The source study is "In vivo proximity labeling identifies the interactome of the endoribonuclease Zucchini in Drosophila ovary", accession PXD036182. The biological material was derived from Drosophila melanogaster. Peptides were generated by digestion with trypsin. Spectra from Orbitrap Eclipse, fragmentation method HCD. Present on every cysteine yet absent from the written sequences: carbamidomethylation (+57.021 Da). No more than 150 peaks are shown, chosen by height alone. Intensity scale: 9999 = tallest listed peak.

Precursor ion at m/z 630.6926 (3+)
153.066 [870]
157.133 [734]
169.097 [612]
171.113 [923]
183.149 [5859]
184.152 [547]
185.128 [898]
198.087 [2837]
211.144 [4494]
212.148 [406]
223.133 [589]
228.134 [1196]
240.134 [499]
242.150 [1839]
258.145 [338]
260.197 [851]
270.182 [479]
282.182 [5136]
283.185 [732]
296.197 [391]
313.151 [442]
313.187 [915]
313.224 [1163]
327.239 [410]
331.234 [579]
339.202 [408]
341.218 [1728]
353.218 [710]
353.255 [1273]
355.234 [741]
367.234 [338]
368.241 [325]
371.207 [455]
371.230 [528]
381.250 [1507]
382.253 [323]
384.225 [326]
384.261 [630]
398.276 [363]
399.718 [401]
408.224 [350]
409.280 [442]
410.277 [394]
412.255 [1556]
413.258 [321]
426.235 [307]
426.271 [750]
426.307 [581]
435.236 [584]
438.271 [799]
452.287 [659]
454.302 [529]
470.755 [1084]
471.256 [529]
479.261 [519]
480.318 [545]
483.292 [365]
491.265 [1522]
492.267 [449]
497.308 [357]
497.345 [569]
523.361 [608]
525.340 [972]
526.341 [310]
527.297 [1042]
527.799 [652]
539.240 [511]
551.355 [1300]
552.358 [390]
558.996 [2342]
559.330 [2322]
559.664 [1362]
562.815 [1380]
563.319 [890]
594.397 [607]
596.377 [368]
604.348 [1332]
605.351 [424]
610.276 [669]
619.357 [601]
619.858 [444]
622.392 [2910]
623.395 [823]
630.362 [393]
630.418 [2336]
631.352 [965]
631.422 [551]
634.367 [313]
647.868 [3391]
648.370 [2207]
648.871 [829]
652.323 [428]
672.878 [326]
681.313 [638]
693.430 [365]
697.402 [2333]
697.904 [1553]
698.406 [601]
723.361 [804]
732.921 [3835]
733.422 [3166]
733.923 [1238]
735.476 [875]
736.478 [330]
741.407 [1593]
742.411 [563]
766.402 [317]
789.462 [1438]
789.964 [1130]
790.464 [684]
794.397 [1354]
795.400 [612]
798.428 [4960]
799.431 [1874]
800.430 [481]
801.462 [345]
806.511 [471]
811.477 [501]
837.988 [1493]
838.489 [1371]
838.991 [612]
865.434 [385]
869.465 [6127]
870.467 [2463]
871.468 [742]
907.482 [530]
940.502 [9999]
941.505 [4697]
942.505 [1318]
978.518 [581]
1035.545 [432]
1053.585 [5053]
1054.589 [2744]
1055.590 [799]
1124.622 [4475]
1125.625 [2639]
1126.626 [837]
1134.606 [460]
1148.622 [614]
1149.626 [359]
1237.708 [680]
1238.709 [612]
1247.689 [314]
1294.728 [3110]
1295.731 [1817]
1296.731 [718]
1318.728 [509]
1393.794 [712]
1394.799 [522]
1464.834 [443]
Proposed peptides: {"GSAPLAVGLAIAAGHLCAIK": "near certain"}
Chemical formula: C84H144N24O23S
Mass error: +0.1 ppm
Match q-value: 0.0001
Species: Drosophila melanogaster
Measured neutral mass: 1889.056 Da
Fragment matches: y9 = 940.502; y8 = 869.465; int. PL-CO = 183.149; int. APL = 282.182; y10 = 1053.585; y7 = 798.428; y9 M+1 = 941.505; int. PL = 211.144; y11 = 1124.622; y15 2+ = 732.921; y13 2+ = 647.868; y15 2+ M+1 = 733.422; y13 = 1294.728; b3-H2O = 198.087; y10 M+1 = 1054.589; y11 M+1 = 1125.625; y8 M+1 = 870.467; y17 3+ = 558.996; y14 2+ = 697.402; y17 3+ M+1 = 559.330; y13 2+ M+1 = 648.370; y7 M+1 = 799.431; int. GLA = 242.150; y13 M+1 = 1295.731; int. LAVG = 341.218; y6 = 741.407; y14 2+ M+1 = 697.904; y4 = 491.265; int. PLAV = 381.250; y17 2+ = 837.988; y16 2+ = 789.462; y11 2+ = 562.815; y17 2+ M+1 = 838.489; y17 3+ M+2 = 559.664; y5 = 604.348; y9 M+2 = 942.505; int. PLAVGL = 551.355; y15 2+ M+2 = 733.923; int. AVG = 228.134; y3-H2O = 313.224; y16 2+ M+1 = 789.964; y9 2+ = 470.755; y10 2+ = 527.297; int. AV = 171.113; int. IAAG = 313.187; int. LA = 185.128; y11 2+ M+1 = 563.319; y2 = 260.197; y11 M+2 = 1126.626; y13 2+ M+2 = 648.871; y10 M+2 = 1055.590; int. PLAVG = 438.271; y8 M+2 = 871.468; int. GLAI = 355.234; int. LA-CO = 157.133; int. APL M+1 = 283.185; y13 M+2 = 1296.731; y14 = 1393.794; int. APLA = 353.218; y16 2+ M+2 = 790.464; y12 = 1237.708; y10 2+ M+1 = 527.799; int. AP = 169.097; y12 M+1 = 1238.709; y17 2+ M+2 = 838.991; y12 2+ = 619.357; y14 2+ M+2 = 698.406; y8 2+ = 435.236; y3 = 331.234; y6 M+1 = 742.411; int. PL-CO M+1 = 184.152; y9 2+ M+1 = 471.256; y14 M+1 = 1394.799; b6-H2O = 479.261; y7 M+2 = 800.430; int. VGL = 270.182; y6 2+ = 371.207; y4 M+1 = 492.267; y12 2+ M+1 = 619.858; y15 = 1464.834; b4 = 313.151; y5 M+1 = 605.351; int. PL M+1 = 212.148; y7 2+ = 399.718; int. PLAVGL M+1 = 552.358; b5-H2O = 408.224; int. PLAV M+1 = 382.253; b5 = 426.235